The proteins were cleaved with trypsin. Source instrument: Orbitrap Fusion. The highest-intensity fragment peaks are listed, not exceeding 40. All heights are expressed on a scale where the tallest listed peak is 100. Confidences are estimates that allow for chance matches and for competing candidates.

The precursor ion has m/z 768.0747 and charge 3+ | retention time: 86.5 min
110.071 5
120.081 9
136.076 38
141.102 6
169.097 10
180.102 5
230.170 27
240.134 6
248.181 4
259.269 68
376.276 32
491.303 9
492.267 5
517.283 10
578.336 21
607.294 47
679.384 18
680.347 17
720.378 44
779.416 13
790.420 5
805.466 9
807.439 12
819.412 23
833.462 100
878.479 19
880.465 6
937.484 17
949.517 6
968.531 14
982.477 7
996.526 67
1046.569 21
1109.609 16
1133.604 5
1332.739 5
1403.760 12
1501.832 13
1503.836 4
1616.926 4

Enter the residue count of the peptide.
A total of 16 residues.

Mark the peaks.
- b5, 833.462
- b6, 996.526
- b3, 607.294
- b4, 720.378
- imm(Y), 136.076
- y1, 376.276
- intact tag, 230.170
- y3, 578.336
- y8, 1046.569
- y6, 878.479
- y4, 679.384
- b7, 1109.609
- a6, 968.531
- y5, 807.439
- int. PA, 169.097
- y2, 491.303
- a5, 805.466
- imm(F), 120.081
- int. PA-CO, 141.102
- y7, 949.517
- int. PAA, 240.134
- b2, 492.267
- y5-NH3, 790.420

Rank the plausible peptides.
(tmt)-FDDLLYLM(ox)PAAQTSDK(tmt) (very strong)

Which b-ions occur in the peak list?
b2, b3, b4, b5, b6 and b7.

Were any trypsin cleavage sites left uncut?
No missed cleavages.

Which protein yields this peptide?
Septum site-determining protein MinD (minD, Q01464), residues 80 to 95.